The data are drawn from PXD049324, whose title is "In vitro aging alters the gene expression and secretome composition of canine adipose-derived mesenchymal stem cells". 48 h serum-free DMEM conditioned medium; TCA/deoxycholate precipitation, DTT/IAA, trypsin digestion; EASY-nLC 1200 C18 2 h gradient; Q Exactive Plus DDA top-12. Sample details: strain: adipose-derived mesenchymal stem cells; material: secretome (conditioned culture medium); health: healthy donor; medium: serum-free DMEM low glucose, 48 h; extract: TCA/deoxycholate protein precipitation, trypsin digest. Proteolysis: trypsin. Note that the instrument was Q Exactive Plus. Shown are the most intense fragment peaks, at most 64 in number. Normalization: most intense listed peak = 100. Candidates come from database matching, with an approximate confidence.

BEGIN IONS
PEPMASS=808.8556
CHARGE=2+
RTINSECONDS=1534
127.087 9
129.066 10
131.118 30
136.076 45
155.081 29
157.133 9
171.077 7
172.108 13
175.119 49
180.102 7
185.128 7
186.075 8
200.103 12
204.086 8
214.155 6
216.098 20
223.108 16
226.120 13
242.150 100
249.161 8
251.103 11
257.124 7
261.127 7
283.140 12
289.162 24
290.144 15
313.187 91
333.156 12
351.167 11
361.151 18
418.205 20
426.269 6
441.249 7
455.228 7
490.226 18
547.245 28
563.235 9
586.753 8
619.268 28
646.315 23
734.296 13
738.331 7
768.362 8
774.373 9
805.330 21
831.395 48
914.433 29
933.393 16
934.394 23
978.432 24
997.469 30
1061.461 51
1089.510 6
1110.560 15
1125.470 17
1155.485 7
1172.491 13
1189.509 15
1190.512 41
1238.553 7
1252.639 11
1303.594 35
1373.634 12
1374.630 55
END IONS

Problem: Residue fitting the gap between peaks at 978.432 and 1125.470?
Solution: Gap of 147.038 observed, consistent with residue mass 147.035 for methionine (M) with oxidation.

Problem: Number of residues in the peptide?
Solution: Residues: 14.

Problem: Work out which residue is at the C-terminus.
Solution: The residue is arginine (R).

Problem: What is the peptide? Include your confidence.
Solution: GASYLM[+15.9949]M[+15.9949]GQVEENR (0.99)

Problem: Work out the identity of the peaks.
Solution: b2 at 129.066, immonium Y at 136.076, y1 at 175.119, b3 at 216.098, y2 at 289.162, b4-H2O at 361.151, y3 at 418.205, y4 at 547.245, y9^2 at 563.235, y5 at 646.315, y6 at 774.373, y7 at 831.395, y8-CH4SO at 914.433, y8 at 978.432, y9-CH4SO at 1061.461, y9 at 1125.470, y10 at 1238.553
Looks chimeric with: IQALQQQADEAEDR (2+), giving b2 at 242.150, y2 at 290.144, b3 at 313.187, b4 at 426.269, y4 at 490.226, y5 at 619.268, y6 at 734.296, y7 at 805.330, y8 at 933.393, y10 at 1189.509, y12 at 1373.634